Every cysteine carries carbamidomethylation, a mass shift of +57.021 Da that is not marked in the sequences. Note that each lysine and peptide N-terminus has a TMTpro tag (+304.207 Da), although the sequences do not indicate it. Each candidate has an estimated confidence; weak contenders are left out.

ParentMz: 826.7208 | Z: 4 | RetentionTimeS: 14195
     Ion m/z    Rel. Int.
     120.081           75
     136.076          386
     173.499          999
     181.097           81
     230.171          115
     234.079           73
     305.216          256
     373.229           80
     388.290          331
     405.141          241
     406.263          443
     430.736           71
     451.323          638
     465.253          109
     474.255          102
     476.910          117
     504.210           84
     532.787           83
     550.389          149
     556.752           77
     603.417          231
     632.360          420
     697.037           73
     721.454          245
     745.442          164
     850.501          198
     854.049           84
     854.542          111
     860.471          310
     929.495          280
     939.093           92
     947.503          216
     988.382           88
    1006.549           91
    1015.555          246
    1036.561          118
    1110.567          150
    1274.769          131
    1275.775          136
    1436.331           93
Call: TPEIDSYSTEGLKPTLLEGNVK
Confidence in the match: 99%
Elemental formula: C129[13C]21H246N28[15N]6O47
Calculated mass: 3302.8431 Da
Precursor error: +3.3 ppm
Intensity explained: 60%
Backbone bonds with an ion: 12 of 21
Protein match: ATP-dependent translocase ABCB1 (Abcb1b, P06795)
Stretches of unproven order: P2-E3, S8-E10, G11-K13, P14-L17, G19-N20
Ion assignments:
immonium Y: 136.076
intact tag: 305.216
b1: 406.263
y1: 451.323
y2: 550.389
int(GLK): 603.417
b3: 632.360
y4: 721.454
b4: 745.442
y5: 850.501
b5: 860.471
b6-H2O: 929.495
y12 2+: 939.093
b6: 947.503
b13-H2O 2+: 1006.549
b13 2+: 1015.555
b7: 1110.567
y9: 1274.769
y9 iso1: 1275.775

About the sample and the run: Taxon: Mus musculus. Protease used: trypsin. How were the spectra acquired? On Orbitrap Fusion, using HCD.